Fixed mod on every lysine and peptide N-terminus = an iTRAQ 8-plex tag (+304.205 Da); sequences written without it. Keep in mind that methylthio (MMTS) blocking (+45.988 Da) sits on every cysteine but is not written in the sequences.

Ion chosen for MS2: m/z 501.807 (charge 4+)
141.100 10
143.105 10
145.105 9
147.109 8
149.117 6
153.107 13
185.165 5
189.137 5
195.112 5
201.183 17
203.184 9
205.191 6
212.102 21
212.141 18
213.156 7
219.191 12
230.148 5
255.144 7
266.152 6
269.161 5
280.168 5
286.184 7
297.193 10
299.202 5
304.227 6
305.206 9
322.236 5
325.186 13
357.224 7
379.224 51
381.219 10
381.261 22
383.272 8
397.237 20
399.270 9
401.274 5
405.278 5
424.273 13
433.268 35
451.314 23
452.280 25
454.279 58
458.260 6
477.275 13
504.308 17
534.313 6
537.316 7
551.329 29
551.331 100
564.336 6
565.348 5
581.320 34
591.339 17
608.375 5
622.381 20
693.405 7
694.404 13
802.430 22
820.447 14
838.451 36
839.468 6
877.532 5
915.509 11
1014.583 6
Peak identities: a1 405.278, b1 433.268, y1 451.314, b2 504.308, y2 565.348, b3 591.339, y3 622.381, y4 693.405, b5 802.430, y6 877.532, b6 915.509, b7 1014.583
Top candidate: QASPNIVIALAGNK
ID confidence: 99%
PTMs: only the fixed ones
Molecular formula: C75[13C]14H154N24[15N]2O25
Calculated monoisotopic mass: 2003.1989 Da
Bonds covered: 11 of 13
Stretches of unproven order: P4-N5, A9-L10

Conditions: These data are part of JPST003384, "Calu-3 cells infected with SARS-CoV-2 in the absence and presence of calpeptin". The sample was sourced from Homo sapiens. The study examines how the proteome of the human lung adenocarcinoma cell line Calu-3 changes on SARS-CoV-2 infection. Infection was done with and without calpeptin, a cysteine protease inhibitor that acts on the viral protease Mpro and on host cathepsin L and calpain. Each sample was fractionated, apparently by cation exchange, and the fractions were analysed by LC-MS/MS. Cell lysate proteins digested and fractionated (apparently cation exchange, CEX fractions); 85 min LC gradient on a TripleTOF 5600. Experimental condition: strain: Calu-3; material: cells. Proteins were subjected to digestion with trypsin. Instrument used: TripleTOF 5600.